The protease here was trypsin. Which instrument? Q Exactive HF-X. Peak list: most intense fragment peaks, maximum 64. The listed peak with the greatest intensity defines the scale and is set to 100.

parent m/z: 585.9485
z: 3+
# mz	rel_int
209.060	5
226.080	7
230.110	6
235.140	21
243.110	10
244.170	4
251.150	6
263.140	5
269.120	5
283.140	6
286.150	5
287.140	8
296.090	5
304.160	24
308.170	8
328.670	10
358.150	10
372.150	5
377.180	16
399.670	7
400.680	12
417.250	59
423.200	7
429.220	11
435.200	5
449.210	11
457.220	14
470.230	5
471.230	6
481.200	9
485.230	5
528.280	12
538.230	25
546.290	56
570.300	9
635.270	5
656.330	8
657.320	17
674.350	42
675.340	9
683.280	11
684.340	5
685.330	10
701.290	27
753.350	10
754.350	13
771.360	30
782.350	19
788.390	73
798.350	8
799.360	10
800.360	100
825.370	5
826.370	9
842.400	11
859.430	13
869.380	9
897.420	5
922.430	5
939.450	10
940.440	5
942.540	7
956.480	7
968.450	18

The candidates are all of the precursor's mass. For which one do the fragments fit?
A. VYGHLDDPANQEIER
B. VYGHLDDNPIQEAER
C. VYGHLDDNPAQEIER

Chosen: A (VYGHLDDPANQEIER). Matched b and y ion counts: 16 for A, 8 for B and 11 for C.

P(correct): 99%
Annotation: [(243.110, "NQ internal"), (251.150, "HL internal"), (263.140, "b2"), (283.140, "PAN internal"), (286.150, "y2-H2O"), (287.140, "y2-NH3"), (304.160, "y2"), (308.170, "GHL internal"), (328.670, "y5-H2O(2+)"), (358.150, "YGH internal"), (372.150, "NQE internal"), (400.680, "b7(2+)"), (417.250, "y3"), (423.200, "GHLD internal"), (449.210, "b8(2+)"), (457.220, "b4"), (470.230, "y8-NH3(2+)"), (528.280, "y4-H2O"), (546.290, "y4"), (570.300, "b5"), (656.330, "y5-H2O"), (657.320, "y5-NH3"), (674.350, "y5"), (685.330, "b6"), (771.360, "y6-NH3"), (782.350, "b7-H2O"), (788.390, "y6"), (800.360, "b7"), (842.400, "y7-NH3"), (859.430, "y7"), (897.420, "b8"), (939.450, "y8-NH3"), (956.480, "y8"), (968.450, "b9")]